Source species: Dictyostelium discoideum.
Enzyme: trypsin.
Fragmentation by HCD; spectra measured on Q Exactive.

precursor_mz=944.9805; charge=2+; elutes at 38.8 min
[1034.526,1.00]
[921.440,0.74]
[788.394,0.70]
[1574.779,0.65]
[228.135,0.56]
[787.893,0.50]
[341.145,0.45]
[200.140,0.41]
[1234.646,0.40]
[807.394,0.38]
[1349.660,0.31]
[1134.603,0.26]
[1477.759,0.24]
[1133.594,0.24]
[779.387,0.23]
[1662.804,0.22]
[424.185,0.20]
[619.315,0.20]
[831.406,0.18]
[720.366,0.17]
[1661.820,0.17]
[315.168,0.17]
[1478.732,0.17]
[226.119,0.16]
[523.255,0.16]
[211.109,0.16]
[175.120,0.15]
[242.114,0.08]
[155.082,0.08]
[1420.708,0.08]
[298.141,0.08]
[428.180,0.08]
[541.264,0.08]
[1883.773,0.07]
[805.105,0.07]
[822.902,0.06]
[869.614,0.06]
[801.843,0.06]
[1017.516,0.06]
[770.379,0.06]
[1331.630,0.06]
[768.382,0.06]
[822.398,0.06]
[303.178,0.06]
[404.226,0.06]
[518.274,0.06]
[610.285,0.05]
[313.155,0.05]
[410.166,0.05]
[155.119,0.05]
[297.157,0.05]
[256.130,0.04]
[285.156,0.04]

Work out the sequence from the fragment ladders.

Precursor neutral mass is 1887.946 Da (m/z 944.9805, charge state 2+).

In the y series, reading runs from the C-terminus and begins at water plus a proton (19.018):
y1 175.120: +156.102 = R
y 303.178: +128.058 = a gap that fits Q, or A + G (order open)
y 404.226: +101.048 = T
y 518.274: +114.048 = N
y 619.315: +101.041 = T
y 720.366: +101.051 = T
y 807.394: +87.028 = S
y 921.440: +114.046 = N
y 1034.526: +113.086 = L/I
y 1133.594: +99.068 = V
y 1234.646: +101.052 = T
y 1349.660: +115.014 = D
y 1420.708: +71.048 = A
y 1574.779: +154.071 = a gap that fits G + P (order open)
y 1661.820: +87.041 = S
Subtracting the last y ion from MH+: 227.13 = a gap that fits A + R, or L/I + N, or Q + V (order open)

Here is the b series, read from the N-terminus and starting from a proton (1.007):
b2 228.135: +227.128 = a gap that fits A + R, or L/I + N, or Q + V (order open)
b3 315.168: +87.033 = S

From these steps alone: <227.128>S<154.071>ADTVLNSTTNT<128.058>R. L = Leu or Ile.

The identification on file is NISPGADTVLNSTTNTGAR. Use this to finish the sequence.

227.128 = NI (calculated 227.127)
154.071 = PG (calculated 154.074)
128.058 = GA (calculated 128.059)
Total: 1887.929 Da calculated, 1887.946 Da from the precursor.

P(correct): 0.99
Identified fragments:
175.120 → y1 +R
303.178 → y3 +GA
404.226 → y4 +T
518.274 → y5 +N
619.315 → y6 +T
720.366 → y7 +T
807.394 → y8 +S
921.440 → y9 +N
1034.526 → y10 +L
1133.594 → y11 +V
1234.646 → y12 +T
1349.660 → y13 +D
1420.708 → y14 +A
1574.779 → y16 +PG
787.893 → y16²⁺
1661.820 → y17 +S
831.406 → y17²⁺
228.135 → b2 +NI
315.168 → b3 +S
779.387 → y16-NH3²⁺
822.398 → y17-H2O²⁺
822.902 → y17-NH3²⁺
211.109 → b2-NH3
297.157 → b3-H2O
298.141 → b3-NH3
523.255 → b6-NH3
200.140 → a2
155.082 → internal PG
226.119 → internal PGA
242.114 → internal SPG
341.145 → internal PGAD
541.264 → internal PGADTV
788.394 → y16²⁺+i
1134.603 → y11+i